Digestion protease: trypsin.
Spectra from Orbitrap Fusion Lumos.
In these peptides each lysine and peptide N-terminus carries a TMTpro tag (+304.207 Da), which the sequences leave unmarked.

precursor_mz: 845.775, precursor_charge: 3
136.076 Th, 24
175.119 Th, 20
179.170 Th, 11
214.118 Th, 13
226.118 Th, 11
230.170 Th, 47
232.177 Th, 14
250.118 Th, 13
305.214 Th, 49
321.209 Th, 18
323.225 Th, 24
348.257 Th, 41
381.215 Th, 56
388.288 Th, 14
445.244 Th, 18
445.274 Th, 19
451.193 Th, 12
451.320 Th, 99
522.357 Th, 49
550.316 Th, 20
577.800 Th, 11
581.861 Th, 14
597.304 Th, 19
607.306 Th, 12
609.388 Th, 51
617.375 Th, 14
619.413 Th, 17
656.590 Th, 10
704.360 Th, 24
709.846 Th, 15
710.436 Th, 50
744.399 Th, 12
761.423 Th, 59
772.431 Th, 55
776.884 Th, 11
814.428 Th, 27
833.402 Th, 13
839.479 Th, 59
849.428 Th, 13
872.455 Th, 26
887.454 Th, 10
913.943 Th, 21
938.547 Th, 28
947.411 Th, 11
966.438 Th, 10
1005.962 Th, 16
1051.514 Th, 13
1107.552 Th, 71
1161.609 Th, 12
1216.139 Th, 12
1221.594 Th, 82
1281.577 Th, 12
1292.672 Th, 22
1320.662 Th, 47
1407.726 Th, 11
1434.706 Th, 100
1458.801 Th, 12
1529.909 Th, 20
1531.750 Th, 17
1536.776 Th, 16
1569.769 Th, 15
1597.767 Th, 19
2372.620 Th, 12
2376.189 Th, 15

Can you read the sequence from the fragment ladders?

The neutral mass calculated from the precursor m/z 845.775 and charge 3+ is 2534.303 Da.

y series from the C-terminal end, starting value H2O + H+ (19.018):
y1 451.320: +432.302 = K(+304.21)
y2 522.357: +71.037 = A
y3 609.388: +87.031 = S
y4 710.436: +101.048 = T
y5 839.479: +129.043 = E
y6 938.547: +99.068 = V
Mass difference, last y ion to MH+: 1596.76 = an unresolved gap

We read the b series from the N-terminus, starting from a proton (1.007):
b? 761.423: +760.416 = an unresolved gap
b? 1107.552: +346.129 = an unresolved gap
b? 1221.594: +114.042 = N
b? 1320.662: +99.068 = V
b? 1434.706: +114.044 = N
b? 1597.767: +163.061 = Y

That gives [760.416][346.129]NVNYVETSAK; these steps do not settle the rest.

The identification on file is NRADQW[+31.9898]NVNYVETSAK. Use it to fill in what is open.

The gap of 760.416 is [+304.2071]-NRAD, calculated 760.415.
The gap of 346.129 is QW[+31.9898], calculated 346.128.
Its calculated mass is 2534.301 Da, and the precursor gives 2534.303.

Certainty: 0.90
Matched peaks: 1434.706 b9; 451.320 y1; 1221.594 b7; 1107.552 b6; 761.423 b4; 839.479 y5; 381.215 b4(2+); 609.388 y3; 710.436 y4; 305.214 intact tag; 522.357 y2; 1320.662 b8; 938.547 y6; 872.455 b5-17; 136.076 imm. Y; 1292.672 a8; 1597.767 b10; 445.244 b5(2+); 1569.769 a10; 214.118 int NV; 744.399 b4-17